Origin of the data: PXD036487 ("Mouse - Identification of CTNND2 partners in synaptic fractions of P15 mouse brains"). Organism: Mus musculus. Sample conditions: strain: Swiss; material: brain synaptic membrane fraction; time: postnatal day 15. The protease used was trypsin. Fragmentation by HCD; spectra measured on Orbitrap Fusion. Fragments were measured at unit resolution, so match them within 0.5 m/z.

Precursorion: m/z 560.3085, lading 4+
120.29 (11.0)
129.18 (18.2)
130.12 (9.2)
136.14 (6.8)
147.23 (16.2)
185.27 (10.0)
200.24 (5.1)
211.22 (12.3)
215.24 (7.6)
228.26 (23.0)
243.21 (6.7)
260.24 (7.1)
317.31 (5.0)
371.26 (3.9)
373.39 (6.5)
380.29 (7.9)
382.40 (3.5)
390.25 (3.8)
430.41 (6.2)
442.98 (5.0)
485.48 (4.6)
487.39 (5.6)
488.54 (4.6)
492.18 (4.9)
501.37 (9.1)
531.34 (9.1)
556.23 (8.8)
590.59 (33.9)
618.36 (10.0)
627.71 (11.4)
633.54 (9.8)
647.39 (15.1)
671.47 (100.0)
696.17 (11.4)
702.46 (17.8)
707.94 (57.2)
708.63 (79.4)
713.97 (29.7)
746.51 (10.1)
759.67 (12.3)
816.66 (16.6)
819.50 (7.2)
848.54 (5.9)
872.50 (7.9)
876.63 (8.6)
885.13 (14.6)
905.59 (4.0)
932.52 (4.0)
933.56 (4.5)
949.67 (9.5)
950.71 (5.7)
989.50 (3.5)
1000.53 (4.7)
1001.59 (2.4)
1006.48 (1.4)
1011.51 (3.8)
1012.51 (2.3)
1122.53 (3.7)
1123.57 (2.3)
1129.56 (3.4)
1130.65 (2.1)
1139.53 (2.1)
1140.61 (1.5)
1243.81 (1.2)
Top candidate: VQLEHLEFLEKQNEQLLK (almost certain, 99%)
PTMs: none; Chemical formula: C101H164N26O31; Calculated mass: 2237.2056 Da; Mass error: -0.3 ppm; Share of listed intensity explained: 59%; Backbone bonds with an ion: 12 of 17; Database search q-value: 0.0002; From protein: Phospholipase C, beta 4 (Plcb4, A2AT93); Taxon: Mus musculus; Neutral mass: 2237.205 Da
Explained peaks:
- 147.23: y1
- 260.24: y2
- 373.39: y3
- 501.37: y4
- 872.50: y7
- 1000.53: y8
- 1129.56: y9
- 816.66: y13^2+
- 885.13: y14^2+
- 590.59: y14^3+
- 949.67: y15^2+
- 633.54: y15^3+
- 671.47: y16^3+
- 713.97: y17^3+
- 228.26: b2
- 933.56: b15^2+
- 129.18: y1-18
- 243.21: y2-17
- 707.94: y17-18^3+
- 211.22: b2-17
- 702.46: b6-18
- 200.24: a2
- 556.23: precursor-18^4+
- 120.29: Imm-F
- 1001.59: y8 isotope
- 1130.65: y9 isotope